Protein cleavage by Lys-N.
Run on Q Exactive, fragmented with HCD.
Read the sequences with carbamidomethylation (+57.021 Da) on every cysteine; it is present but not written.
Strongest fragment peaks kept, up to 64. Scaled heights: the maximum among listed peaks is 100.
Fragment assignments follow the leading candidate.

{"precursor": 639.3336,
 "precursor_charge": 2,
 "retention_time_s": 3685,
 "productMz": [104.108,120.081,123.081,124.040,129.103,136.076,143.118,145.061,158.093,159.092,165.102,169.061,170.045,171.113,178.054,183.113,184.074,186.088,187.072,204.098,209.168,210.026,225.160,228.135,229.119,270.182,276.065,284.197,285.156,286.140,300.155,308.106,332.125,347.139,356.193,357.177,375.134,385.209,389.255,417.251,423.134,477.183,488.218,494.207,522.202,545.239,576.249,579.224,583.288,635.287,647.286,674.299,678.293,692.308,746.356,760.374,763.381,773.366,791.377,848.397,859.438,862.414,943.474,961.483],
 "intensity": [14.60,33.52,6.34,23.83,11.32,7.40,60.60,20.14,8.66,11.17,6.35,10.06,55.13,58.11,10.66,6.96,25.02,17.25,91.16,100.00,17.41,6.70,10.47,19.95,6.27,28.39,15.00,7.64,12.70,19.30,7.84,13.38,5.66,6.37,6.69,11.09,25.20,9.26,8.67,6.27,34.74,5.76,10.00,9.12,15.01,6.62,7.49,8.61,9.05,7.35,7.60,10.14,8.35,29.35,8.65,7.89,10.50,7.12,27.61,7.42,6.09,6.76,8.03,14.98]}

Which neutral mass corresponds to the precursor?
It is 1276.653 Da, since (m/z − 1.00728) × 2 gives that value.

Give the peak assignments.
imm F (120.081) | a2 (143.118) | b2 (171.113) | y2-H2O (186.088) | y2-NH3 (187.072) | y2 (204.098) | internal LN (228.135) | b3 (270.182) | internal CD (276.065) | internal LGL (284.197) | internal GLN (285.156) | y3-NH3 (300.155) | internal FC (308.106) | y4-H2O (356.193) | y4-NH3 (357.177) | internal CDV (375.134) | internal DVLG (385.209) | a4 (389.255) | b4 (417.251) | internal FCD (423.134) | internal CDVL (488.218) | internal VFCD (522.202) | b6-H2O (674.299) | b6 (692.308) | a7 (763.381) | b7-H2O (773.366) | b7 (791.377) | b9-H2O (943.474) | b9 (961.483)

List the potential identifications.
LGVFCDVLGLNA
Posterior probability: 99%

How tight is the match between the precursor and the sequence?
Error +3.2 ppm vs. calculated m/z 639.3316.

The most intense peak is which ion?
At m/z 204.098 the ion is y2, which denotes the last 2 residues (NA), charge 1+.

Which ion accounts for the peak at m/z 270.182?
mz=270.182; ion=b3; description=the first 3 residues (LGV), charge 1+